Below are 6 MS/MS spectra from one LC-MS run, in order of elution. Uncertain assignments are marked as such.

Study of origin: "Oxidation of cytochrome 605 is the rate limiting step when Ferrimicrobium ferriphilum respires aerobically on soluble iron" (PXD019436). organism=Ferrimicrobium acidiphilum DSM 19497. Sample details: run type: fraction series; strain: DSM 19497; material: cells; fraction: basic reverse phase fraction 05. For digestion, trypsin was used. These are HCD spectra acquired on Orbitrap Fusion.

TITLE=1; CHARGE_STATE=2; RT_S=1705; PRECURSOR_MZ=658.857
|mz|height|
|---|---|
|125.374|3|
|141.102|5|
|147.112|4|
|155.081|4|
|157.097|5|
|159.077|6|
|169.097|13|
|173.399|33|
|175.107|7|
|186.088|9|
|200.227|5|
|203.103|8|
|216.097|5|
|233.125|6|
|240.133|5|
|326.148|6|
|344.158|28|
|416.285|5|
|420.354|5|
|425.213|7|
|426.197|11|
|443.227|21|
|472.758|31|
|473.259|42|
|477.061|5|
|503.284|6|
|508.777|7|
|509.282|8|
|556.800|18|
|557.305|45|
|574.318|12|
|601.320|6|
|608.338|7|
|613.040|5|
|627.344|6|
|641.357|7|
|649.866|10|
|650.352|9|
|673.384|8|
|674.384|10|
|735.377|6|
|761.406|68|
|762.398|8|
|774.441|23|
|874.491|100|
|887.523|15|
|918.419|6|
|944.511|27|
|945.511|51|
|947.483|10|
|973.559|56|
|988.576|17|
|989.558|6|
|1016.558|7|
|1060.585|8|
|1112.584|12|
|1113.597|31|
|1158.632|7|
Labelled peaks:
m/z 147.112: y1
m/z 159.077: b2
m/z 216.097: b3
m/z 326.148: b4-H2O
m/z 344.158: b4
m/z 416.285: y4
m/z 425.213: b5-H2O
m/z 426.197: b5-NH3
m/z 443.227: b5
m/z 608.338: y12++
m/z 650.352: precursor-NH3++
m/z 674.384: y6
m/z 761.406: y7
m/z 874.491: y8
m/z 973.559: y9
m/z 1158.632: y11
Matches:
1. TGGQVISEEVGLK (prob. 0.99)
PTMs: none

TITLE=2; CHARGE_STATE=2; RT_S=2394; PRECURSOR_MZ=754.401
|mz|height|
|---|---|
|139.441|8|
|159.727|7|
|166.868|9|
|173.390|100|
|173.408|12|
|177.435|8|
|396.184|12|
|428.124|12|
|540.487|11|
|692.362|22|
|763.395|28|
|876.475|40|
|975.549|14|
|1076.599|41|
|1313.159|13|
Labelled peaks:
m/z 692.362: y5
m/z 763.395: y6
m/z 876.475: y7
m/z 975.549: y8
m/z 1076.599: y9
Matches:
1. GTTTATVLAWTMVR (prob. 0.90)
PTMs: none

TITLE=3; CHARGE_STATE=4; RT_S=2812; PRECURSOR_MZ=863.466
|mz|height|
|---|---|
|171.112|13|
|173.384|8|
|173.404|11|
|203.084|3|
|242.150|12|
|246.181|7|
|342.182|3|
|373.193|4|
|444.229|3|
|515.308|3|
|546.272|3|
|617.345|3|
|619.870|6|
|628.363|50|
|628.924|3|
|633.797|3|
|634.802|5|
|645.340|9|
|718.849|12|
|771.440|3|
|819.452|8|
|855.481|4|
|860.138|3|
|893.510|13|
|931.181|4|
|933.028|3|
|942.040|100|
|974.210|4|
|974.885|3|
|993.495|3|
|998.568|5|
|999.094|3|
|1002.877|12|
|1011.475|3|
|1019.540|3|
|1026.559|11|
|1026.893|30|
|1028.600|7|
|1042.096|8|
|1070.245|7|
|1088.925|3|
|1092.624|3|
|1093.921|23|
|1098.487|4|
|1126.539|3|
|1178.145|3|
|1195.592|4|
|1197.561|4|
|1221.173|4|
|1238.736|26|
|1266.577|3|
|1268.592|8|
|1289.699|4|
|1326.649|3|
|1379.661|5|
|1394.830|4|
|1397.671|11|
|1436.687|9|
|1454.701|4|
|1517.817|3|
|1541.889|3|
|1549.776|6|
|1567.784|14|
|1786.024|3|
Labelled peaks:
m/z 171.112: b2
m/z 203.084: internal-AM
m/z 242.150: b3
m/z 246.181: y2
m/z 342.182: internal-PPF
m/z 373.193: b4
m/z 444.229: b5
m/z 546.272: internal-PPFFG
m/z 619.870: y11++
m/z 628.363: y17+++
m/z 634.802: b13++
m/z 645.340: internal-PPFFGV
m/z 718.849: b15-H2O++
m/z 771.440: y14++
m/z 860.138: y24+++
m/z 893.510: y16++
m/z 933.028: y17-H2O++
m/z 942.040: y17++
m/z 998.568: y18++
m/z 1002.877: y28+++
m/z 1026.559: y29+++
m/z 1026.893: y29+++ 13C
m/z 1028.600: y9
m/z 1042.096: y19++
m/z 1070.245: y30+++
m/z 1093.921: y31+++
m/z 1221.173: y23++
m/z 1238.736: y11
m/z 1268.592: b13
m/z 1289.699: y24++
m/z 1394.830: y13
m/z 1436.687: b15-H2O
m/z 1454.701: b15
m/z 1541.889: y14
m/z 1549.776: b16-H2O
m/z 1567.784: b16
m/z 1786.024: y16
Matches:
1. AVAMASELVHSGDVSLPPFFGVPLPIKDLTDVK with an M+1 precursor (prob. 0.99)
PTMs: none

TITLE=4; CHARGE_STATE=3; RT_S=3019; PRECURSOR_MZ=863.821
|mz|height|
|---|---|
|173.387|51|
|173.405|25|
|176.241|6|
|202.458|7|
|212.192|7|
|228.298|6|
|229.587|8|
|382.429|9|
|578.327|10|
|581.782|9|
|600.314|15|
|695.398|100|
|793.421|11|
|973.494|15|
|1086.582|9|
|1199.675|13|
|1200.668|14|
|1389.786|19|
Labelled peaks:
m/z 600.314: y7
m/z 695.398: y16++
m/z 973.494: b8
m/z 1086.582: b9
m/z 1199.675: b10
m/z 1200.668: b10 13C
m/z 1389.786: y16
Matches:
1. QLIENLDFLLPPGGIVGVIGPNGAGK with an M+1 precursor (prob. 0.60)

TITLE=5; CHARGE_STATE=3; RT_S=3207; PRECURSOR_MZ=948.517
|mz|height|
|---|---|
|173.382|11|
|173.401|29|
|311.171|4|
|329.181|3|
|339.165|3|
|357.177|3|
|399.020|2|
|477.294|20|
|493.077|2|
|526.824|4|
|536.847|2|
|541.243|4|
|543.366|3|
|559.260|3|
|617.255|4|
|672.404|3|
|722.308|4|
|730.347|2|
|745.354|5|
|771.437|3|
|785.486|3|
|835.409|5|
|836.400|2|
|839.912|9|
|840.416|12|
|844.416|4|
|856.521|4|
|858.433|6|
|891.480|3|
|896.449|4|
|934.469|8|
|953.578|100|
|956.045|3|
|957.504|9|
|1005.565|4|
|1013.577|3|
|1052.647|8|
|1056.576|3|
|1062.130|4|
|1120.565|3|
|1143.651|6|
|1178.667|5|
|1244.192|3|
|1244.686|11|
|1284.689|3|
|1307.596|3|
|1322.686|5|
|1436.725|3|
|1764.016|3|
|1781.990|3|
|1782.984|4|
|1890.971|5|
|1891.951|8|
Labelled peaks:
m/z 329.181: a4
m/z 339.165: b4-H2O
m/z 357.177: b4
m/z 477.294: y9++
m/z 526.824: y10++
m/z 541.243: b6-H2O
m/z 543.366: y5
m/z 559.260: b6
m/z 617.255: internal-PFQ[+0.9840]AGD
m/z 672.404: y6
m/z 722.308: b7
m/z 785.486: y7
m/z 835.409: b8
m/z 839.912: b16++
m/z 840.416: b16++ 13C
m/z 856.521: y8
m/z 891.480: y17++
m/z 896.449: b17++
m/z 934.469: b9
m/z 953.578: y9
m/z 1052.647: y10
m/z 1178.667: y22++
m/z 1244.192: y23++
m/z 1781.990: y17
m/z 1782.984: y17 13C
m/z 1890.971: b18
Matches:
1. EAGVMAYLVKPFQ[+0.9840]AGDLVPAIELALAR (prob. 0.90)
PTMs: deamidation on Q13

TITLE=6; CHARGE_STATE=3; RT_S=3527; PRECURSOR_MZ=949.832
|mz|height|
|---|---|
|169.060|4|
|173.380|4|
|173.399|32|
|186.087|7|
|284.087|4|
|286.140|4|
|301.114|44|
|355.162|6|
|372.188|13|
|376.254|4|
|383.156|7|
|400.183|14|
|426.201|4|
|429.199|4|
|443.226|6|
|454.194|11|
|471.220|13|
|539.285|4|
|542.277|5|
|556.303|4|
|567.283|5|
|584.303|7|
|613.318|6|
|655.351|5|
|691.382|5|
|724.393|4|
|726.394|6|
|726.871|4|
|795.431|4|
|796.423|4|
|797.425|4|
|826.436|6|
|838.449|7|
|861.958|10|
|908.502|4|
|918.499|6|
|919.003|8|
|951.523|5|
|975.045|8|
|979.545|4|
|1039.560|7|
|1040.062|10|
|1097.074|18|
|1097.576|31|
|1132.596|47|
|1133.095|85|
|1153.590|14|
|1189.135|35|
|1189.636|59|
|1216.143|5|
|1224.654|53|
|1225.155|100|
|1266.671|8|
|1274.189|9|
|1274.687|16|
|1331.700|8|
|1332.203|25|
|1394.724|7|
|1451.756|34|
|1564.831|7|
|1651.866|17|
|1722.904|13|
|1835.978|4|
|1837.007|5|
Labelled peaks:
m/z 169.060: b2-NH3
m/z 186.087: b2
m/z 284.087: b3-NH3
m/z 286.140: internal-DVA
m/z 301.114: b3
m/z 372.188: a4
m/z 376.254: y3
m/z 383.156: b4-NH3
m/z 400.183: b4
m/z 429.199: internal-IADQ[+0.9840]
m/z 443.226: a5
m/z 454.194: b5-NH3
m/z 471.220: b5
m/z 567.283: b6-NH3
m/z 584.303: b6
m/z 691.382: y5
m/z 826.436: y14++
m/z 838.449: y6
m/z 861.958: y15++
m/z 918.499: y16++
m/z 919.003: y16++ 13C
m/z 951.523: y7
m/z 975.045: y17++
m/z 1039.560: y18++
m/z 1040.062: y18++ 13C
m/z 1097.074: y19++
m/z 1097.576: y19++ 13C
m/z 1132.596: y20++
m/z 1133.095: y20++ 13C
m/z 1153.590: y9
m/z 1189.135: y21++
m/z 1189.636: y21++ 13C
m/z 1216.143: y22-NH3++
m/z 1224.654: y22++
m/z 1225.155: y22++ 13C
m/z 1266.671: y10
m/z 1274.189: y23++
m/z 1274.687: y23++ 13C
m/z 1331.700: y24++
m/z 1332.203: y24++ 13C
m/z 1394.724: y11
m/z 1451.756: y12
m/z 1564.831: y13
m/z 1651.866: y14
m/z 1722.904: y15
m/z 1835.978: y16
Matches:
1. ANDVAIADQ[+0.9840]LLASIGQISDIFWETKK (prob. 0.98)
PTMs: deamidation on Q9